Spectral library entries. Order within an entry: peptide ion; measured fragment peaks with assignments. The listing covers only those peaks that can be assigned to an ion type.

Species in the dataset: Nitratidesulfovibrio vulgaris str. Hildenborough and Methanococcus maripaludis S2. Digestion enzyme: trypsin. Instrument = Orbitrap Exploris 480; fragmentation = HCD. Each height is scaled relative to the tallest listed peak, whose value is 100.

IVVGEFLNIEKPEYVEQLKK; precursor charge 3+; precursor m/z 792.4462
120.08(12.79) [imm F]
129.10(37.96) [y(1)-H2O]
136.08(17.08) [imm Y]
147.11(6.74) [y(1)]
185.17(68.70) [a(2)]
213.16(54.59) [b(2)]
228.13(4.63) [LN internal]
275.21(8.95) [y(2)]
286.14(6.12) [VGE internal]
388.29(4.49) [y(3)]
809.45(15.21) [y(13)^2]
865.99(13.15) [b(15)^2]
939.53(19.08) [y(15)^2]
1004.04(10.13) [y(16)^2]
1024.04(6.16) [y(17)-NH3^2]
1032.56(57.03) [y(17)^2]
1073.58(9.50) [y(18)-NH3^2]
1082.10(100.00) [y(18)^2]
1131.63(12.15) [y(19)^2]
1133.62(36.16) [y(9)]
1261.72(11.31) [y(10)]
1390.76(13.66) [y(11)]
Conf.: secure